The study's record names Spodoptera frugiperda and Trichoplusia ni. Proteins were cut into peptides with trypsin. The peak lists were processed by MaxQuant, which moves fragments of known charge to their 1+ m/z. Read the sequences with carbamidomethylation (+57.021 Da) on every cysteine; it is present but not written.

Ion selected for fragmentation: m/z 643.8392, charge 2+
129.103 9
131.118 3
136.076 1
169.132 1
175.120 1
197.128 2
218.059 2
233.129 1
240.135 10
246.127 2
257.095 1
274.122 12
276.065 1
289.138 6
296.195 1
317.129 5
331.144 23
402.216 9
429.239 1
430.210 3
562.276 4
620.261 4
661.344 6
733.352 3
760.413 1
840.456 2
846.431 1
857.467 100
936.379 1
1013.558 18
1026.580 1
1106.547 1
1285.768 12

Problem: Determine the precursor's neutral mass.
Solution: Neutral mass = 2 × (m/z − 1.00728) = 1285.664 Da.

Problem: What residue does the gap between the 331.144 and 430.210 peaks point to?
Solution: Measured gap 99.066 versus residue mass 99.068: a match to valine (V).

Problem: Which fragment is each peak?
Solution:
internal VP-CO: 169.132
y1: 175.120
internal VP: 197.128
internal CG: 218.059
a2: 246.127
b2: 274.122
internal VPV: 296.195
internal CGV: 317.129
b3: 331.144
a4: 402.216
y8^2+: 429.239
b4: 430.210
y5: 562.276
y6: 661.344
y7: 760.413
y8: 857.467
y10: 1013.558

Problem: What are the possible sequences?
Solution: ICGVPVVAMQGR, 99%

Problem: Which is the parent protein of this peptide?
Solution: Purine nucleoside phosphorylase (LOC113496055, A0A7E5VS26, Trichoplusia ni), residues 114 to 125.

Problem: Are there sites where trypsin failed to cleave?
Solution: Missed cleavages: none.

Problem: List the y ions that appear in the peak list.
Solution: y1, y5, y6, y7, y8 and y10.